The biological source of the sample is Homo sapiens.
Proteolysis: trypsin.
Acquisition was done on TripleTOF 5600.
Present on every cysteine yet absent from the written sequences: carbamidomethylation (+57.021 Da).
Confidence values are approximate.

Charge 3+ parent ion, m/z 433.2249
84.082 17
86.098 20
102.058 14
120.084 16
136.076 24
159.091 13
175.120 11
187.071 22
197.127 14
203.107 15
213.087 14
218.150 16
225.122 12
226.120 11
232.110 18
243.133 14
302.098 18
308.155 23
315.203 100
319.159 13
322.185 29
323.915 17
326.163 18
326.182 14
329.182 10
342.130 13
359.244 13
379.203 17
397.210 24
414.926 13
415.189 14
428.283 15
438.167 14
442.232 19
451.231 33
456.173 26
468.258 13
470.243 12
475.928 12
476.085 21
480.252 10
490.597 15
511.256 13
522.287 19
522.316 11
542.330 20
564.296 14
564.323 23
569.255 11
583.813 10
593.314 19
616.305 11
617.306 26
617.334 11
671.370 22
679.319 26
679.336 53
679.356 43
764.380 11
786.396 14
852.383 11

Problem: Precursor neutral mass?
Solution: 1296.653 Da, from (m/z − 1.00728) × 3.

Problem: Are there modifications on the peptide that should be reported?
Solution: No modifications to list.

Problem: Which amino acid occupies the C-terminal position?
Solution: The residue is lysine (K).

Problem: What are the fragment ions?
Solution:
y2 +AK 218.150
y3 +P 315.203
y4 +I 428.283
y5 +N 542.330
y6 +E 671.370
y7 +D 786.396
y8++ +P 442.232
b2 +EL 243.133
b2-H2O 225.122
b4-H2O 397.210
b8-H2O 852.383
int(PDE) 342.130
int(PDEN) 456.173
int(PDENI) 569.255
immonium L/I 86.098

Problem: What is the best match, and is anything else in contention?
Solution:
1. ELTAPDENIPAK [99%]